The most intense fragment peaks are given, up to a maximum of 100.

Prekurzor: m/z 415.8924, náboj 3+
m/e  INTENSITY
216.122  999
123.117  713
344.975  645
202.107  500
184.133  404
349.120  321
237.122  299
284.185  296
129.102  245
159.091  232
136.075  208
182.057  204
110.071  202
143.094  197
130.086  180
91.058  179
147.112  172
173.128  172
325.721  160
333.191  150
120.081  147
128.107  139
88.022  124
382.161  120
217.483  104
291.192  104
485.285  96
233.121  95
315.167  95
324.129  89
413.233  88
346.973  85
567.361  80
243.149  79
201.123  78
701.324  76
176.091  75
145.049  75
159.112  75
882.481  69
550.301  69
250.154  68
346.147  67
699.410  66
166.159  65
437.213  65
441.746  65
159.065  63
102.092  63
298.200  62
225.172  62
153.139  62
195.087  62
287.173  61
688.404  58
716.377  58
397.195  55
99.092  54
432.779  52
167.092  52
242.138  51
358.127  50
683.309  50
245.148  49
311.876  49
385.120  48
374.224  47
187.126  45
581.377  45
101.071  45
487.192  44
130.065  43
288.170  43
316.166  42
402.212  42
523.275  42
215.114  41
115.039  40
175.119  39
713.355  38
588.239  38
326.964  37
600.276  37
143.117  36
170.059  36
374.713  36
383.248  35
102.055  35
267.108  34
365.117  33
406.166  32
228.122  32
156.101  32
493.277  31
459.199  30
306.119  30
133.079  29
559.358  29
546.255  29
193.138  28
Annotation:
y1: 147.11
y2: 333.19
y4: 559.36
y5: 688.40
y6²⁺: 413.23
y7: 882.48
y7²⁺: 441.75
y8²⁺: 523.28
b2: 201.12
y1-H2O: 129.10
y1-NH3: 130.09
y2-NH3: 316.17
a2: 173.13
imm E: 102.06
imm H: 110.07
imm Y: 136.08
imm W: 159.09
Plausible peptides:
* VTYGHELIWK	99%
Elemental formula: C60H88N14O15; Calculated mass: 1244.6554 Da; Cleavages seen: 7 of 9; Order taken from the database: V1-T2

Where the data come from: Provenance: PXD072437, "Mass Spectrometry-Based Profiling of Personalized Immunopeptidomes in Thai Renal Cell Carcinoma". The sample is from Homo sapiens. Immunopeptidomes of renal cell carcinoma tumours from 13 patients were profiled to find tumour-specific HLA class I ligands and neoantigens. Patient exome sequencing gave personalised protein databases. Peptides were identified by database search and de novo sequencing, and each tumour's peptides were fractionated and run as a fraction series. Conditions of this sample: material: kidney tumour tissue; clinical group: renal cell carcinoma; extract: HLA class I immunopeptides (W6/32 immunoprecipitation); fraction: 4. Proteolytic digestion was not part of the sample preparation. Acquired on Q Exactive HF.